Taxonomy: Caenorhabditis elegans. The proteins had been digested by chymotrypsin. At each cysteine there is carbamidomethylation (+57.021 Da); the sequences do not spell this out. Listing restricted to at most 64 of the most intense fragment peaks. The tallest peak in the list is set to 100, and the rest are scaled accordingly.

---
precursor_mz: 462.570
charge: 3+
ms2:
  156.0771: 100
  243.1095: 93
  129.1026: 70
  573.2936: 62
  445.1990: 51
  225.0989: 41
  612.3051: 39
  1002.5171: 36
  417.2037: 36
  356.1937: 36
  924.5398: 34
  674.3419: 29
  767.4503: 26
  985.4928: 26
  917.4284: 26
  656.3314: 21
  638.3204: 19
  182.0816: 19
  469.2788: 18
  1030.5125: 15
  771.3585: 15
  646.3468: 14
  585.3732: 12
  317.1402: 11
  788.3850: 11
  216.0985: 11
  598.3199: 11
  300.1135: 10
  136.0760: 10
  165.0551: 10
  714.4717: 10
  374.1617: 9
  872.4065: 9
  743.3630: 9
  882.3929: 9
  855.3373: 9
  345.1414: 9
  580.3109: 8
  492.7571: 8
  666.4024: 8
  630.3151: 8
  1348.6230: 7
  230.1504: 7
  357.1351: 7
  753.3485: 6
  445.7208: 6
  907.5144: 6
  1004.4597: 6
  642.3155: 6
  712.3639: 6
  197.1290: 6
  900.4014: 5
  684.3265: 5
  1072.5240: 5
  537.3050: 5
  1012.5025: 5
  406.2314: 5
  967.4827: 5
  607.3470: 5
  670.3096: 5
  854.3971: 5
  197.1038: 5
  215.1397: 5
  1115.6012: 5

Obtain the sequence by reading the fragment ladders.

For precursor m/z 462.570 and charge 3+: neutral mass 1384.688 Da.

y ions: C-terminus first, starting mass water plus a proton (19.018):
y1 156.0771: +137.0593 = H
y2 243.1095: +87.0324 = S
y3 356.1937: +113.0842 = L/I
y4 469.2788: +113.0851 = L/I
y5 598.3199: +129.0411 = E
y6 712.3639: +114.0440 = N
Mass difference, last y ion to MH+: 673.33 = a stretch of undetermined residues

b ladder, starting at 1.007 for a proton, read from the N-terminus:
b2 317.1402: +316.1329 = possibly C(+57.02) + R
b3 374.1617: +57.0215 = G
b4 445.1990: +71.0373 = A
b5 573.2936: +128.0946 = K
b6 674.3419: +101.0483 = T
b7 788.3850: +114.0431 = N
b8 917.4284: +129.0434 = E
b9 1030.5125: +113.0841 = L/I
From the last b ion to the whole peptide (MH+, less water): 337.17 = a stretch of undetermined residues

The steps fix {316.1329}GAKTNELLSH, where a mass stands for residues that they leave open. Read L as L or I.

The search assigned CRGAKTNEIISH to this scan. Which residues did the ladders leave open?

316.1329: C[Carbamidomethyl]R, 316.132 by calculation
Peptide mass: 1384.688 Da (calculated).

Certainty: secure
Fragment matches: y1 (156.0771) | TN internal (216.0985) | y2-H2O (225.0989) | KT internal (230.1504) | y2 (243.1095) | b2-NH3 (300.1135) | b2 (317.1402) | TNE internal (345.1414) | y3 (356.1937) | b3-NH3 (357.1351) | b3 (374.1617) | a4 (417.2037) | b4 (445.1990) | y4 (469.2788) | b5 (573.2936) | y5-H2O (580.3109) | y5 (598.3199) | a6 (646.3468) | b6-H2O (656.3314) | b6 (674.3419) | y6 (712.3639) | b7-NH3 (771.3585) | b7 (788.3850) | b8-NH3 (900.4014) | b8 (917.4284) | a9 (1002.5171) | b9-H2O (1012.5025) | b9 (1030.5125)